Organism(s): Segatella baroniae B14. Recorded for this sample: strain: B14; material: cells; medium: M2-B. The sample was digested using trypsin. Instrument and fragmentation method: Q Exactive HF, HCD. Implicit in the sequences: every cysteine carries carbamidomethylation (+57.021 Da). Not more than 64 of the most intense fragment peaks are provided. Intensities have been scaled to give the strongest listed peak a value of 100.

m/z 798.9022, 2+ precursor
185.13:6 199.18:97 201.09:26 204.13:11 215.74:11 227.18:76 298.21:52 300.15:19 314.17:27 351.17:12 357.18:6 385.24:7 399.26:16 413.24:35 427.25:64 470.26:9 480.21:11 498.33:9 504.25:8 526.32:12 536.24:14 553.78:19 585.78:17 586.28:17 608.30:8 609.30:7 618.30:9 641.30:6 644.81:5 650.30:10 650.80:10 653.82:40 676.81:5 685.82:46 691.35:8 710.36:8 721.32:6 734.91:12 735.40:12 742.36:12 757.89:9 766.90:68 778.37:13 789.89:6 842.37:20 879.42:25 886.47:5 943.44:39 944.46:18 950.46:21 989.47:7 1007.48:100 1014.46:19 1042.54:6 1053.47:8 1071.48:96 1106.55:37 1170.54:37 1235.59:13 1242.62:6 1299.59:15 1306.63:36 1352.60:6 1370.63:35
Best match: IIAEVGATSM[Oxidation]KEM[Oxidation]GK 99%
Calculated mass: 1595.7899 Da | Mass error: -0.0 ppm | Intensity explained: 87% | Bond coverage: 11 of 14 | Protein: YqeY family protein (PBR_2748, D8DZ35) | Neutral mass: 1595.790 Da | Residues whose order the peaks leave open: A7-T8, S9-M10, G14-K15
Interpreted peaks:
185.13 6 int IA
199.18 97 a2
201.09 26 int AE
204.13 11 y2
215.74 11 ?
227.18 76 b2
298.21 52 b3
300.15 19 int AEV
314.17 27 int IAE
351.17 12 y3
357.18 6 int AEVG
385.24 7 ?
399.26 16 ?
413.24 35 int IAEV
427.25 64 b4
470.26 9 ?
480.21 11 y4
498.33 9 a5
504.25 8 y10-CH4SO++
526.32 12 b5
536.24 14 y10++
553.78 19 y11-CH4SO++
585.78 17 y11++
586.28 17 y11++ M+1
608.30 8 y5
609.30 7 ?
618.30 9 y12-CH4SO++
641.30 6 y12-H2O++
644.81 5 ?
650.30 10 y12++
650.80 10 y12++ M+1
653.82 40 y13-CH4SO++
676.81 5 y13-H2O++
685.82 46 y13++
691.35 8 y6-CH4SO
710.36 8 y14-CH4SO++
721.32 6 ?
734.91 12 ?
735.40 12 ?
742.36 12 y14++
757.89 9 ?
766.90 68 parent-CH4SO++
778.37 13 y7-CH4SO
789.89 6 parent-H2O++
842.37 20 y7
879.42 25 y8-CH4SO
886.47 5 ?
943.44 39 ?
944.46 18 ?
950.46 21 y9-CH4SO
989.47 7 ?
1007.48 100 y10-CH4SO
1014.46 19 y9
1042.54 6 ?
1053.47 8 y10-H2O
1071.48 96 y10
1106.55 37 y11-CH4SO
1170.54 37 y11
1235.59 13 y12-CH4SO
1242.62 6 ?
1299.59 15 y12
1306.63 36 y13-CH4SO
1352.60 6 ?
1370.63 35 y13